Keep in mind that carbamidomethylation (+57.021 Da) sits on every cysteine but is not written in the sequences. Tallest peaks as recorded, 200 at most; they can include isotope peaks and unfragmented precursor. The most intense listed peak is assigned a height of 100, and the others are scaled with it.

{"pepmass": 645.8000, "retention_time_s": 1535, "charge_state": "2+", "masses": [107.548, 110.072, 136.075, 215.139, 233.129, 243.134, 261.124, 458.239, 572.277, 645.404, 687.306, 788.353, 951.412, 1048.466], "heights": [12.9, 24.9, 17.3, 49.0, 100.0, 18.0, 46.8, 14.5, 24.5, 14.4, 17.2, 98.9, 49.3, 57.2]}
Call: LEPYTDNPEGR
Confidence: secure
Elemental formula: C55H83N15O21; Share of listed intensity explained: 90%; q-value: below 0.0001
Labelled peaks: internal PY-CO 233.129; y7+ 788.353; y9+ 1048.466; y8+ 951.412; a2+ 215.139; internal PY 261.124; y5+ 572.277; b2+ 243.134; immonium Y 136.075; y6+ 687.306; y4+ 458.239

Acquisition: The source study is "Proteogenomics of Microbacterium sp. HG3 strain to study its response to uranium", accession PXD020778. Biological source: Microbacterium sp. The sample: strain: HG3. The digesting enzyme was trypsin. Recorded on Q Exactive HF.